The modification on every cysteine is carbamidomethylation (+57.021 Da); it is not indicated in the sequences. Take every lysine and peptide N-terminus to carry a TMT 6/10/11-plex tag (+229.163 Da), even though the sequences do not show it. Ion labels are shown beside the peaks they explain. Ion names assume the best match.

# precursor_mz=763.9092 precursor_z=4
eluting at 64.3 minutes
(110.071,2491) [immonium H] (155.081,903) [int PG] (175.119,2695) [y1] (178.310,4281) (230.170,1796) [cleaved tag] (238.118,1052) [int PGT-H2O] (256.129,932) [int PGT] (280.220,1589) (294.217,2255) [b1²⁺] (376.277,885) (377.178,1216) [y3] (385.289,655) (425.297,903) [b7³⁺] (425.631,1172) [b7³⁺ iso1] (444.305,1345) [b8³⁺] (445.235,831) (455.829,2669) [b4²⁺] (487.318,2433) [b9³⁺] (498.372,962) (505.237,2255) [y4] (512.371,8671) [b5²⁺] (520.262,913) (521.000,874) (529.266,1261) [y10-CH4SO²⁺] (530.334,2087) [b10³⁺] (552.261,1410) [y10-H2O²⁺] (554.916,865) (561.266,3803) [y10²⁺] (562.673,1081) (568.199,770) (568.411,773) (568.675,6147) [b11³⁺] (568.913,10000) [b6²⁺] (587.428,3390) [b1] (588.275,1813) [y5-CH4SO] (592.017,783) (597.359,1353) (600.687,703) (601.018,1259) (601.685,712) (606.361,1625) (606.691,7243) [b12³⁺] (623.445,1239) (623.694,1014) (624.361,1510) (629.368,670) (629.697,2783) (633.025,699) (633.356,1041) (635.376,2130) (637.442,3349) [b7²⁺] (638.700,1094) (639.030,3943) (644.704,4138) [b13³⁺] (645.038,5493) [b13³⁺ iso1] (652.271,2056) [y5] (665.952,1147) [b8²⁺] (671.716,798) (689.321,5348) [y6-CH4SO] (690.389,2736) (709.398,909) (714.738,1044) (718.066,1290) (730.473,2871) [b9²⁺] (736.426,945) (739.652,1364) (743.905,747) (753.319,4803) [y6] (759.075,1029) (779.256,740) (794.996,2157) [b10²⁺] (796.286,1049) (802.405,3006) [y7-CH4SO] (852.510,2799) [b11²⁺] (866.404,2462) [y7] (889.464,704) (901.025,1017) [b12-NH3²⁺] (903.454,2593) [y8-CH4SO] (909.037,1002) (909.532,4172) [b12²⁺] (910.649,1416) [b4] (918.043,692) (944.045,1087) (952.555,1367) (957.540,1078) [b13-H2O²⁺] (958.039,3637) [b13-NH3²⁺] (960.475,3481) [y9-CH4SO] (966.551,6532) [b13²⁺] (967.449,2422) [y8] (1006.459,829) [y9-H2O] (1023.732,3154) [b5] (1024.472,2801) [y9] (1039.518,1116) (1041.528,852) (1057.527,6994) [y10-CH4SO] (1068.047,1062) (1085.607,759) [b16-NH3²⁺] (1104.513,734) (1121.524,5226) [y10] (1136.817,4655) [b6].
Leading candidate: KPILLIHGEEDNNPGTLTM[+15.9949]QSDR
Posterior probability: 99%
Mods: oxidation on M19 | Calculated mass: 3051.6065 Da | Precursor mass error: +0.4 ppm | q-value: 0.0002 | Observed mass: 3051.608 Da

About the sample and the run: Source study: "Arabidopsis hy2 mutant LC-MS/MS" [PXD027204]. Sample: Arabidopsis thaliana. Recorded for this sample: strain: Col-4; material: seedlings; genotype: wild type; medium: half-strength Murashige and Skoog, 1% sucrose, agar; fraction: 5. The proteins had been digested by trypsin. Instrument = Orbitrap Fusion Lumos; fragmentation = HCD.